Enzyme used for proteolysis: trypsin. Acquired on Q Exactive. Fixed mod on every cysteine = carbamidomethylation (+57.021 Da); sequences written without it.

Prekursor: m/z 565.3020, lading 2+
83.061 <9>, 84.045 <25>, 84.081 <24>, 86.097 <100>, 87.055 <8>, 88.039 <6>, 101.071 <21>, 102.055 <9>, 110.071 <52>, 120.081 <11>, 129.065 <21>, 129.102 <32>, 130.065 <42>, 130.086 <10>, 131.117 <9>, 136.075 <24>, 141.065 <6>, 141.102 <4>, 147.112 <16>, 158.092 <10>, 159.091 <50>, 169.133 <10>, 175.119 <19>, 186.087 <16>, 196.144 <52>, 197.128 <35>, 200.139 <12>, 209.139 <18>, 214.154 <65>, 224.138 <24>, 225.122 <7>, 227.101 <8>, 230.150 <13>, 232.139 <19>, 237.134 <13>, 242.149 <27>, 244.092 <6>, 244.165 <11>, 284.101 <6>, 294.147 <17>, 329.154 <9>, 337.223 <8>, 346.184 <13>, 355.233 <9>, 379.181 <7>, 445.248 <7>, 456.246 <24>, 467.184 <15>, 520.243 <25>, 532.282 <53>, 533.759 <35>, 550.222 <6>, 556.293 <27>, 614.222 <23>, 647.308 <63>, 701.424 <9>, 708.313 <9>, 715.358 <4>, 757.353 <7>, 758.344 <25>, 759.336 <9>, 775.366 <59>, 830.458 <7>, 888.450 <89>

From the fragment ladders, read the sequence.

The precursor has m/z 565.3020 and charge 2+, which gives a neutral mass of 1128.589 Da.

The y ions, taken from the C-terminus, build up from water plus a proton (19.018):
y1 175.119: +156.101 = R
y2 232.139: +57.020 = G
y3 346.184: +114.045 = N
y4 445.248: +99.064 = V
y5 532.282: +87.034 = S
y6 647.308: +115.026 = D
y7 775.366: +128.058 = Q
y8 888.450: +113.084 = L/I
Spacing between the final y ion and MH+: 241.15 = a gap that could be L/I + Q

b fragments, read from the N-terminus, starting with one proton (1.007):
b2 242.149: +241.142 = a gap that could be L/I + Q
b3 355.233: +113.084 = L/I

Result: [241.142]LQDSVNGR, incomplete where a mass is shown. L stands for leucine or isoleucine, which have the same mass.

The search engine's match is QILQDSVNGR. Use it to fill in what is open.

241.142: QI, 241.143 by calculation
The peptide's calculated mass is 1128.589 Da.

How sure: near certain
Ion assignments: y1 = 175.119 | y2 = 232.139 | y3 = 346.184 | y4 = 445.248 | y5 = 532.282 | y6 = 647.308 | y7 = 775.366 | y8 = 888.450 | b2 = 242.149 | b3 = 355.233 | y1-NH3 = 158.092 | y3-NH3 = 329.154 | y7-H2O = 757.353 | y7-NH3 = 758.344 | y7-H2O++ = 379.181 | b2-H2O = 224.138 | b2-NH3 = 225.122 | b3-H2O = 337.223 | a1 = 101.071 | a2 = 214.154 | prec-H2O++ = 556.293 | internal QD = 244.092 | immonium Q-NH3 = 84.045 | immonium L/I = 86.097 | immonium N = 87.055 | immonium D = 88.039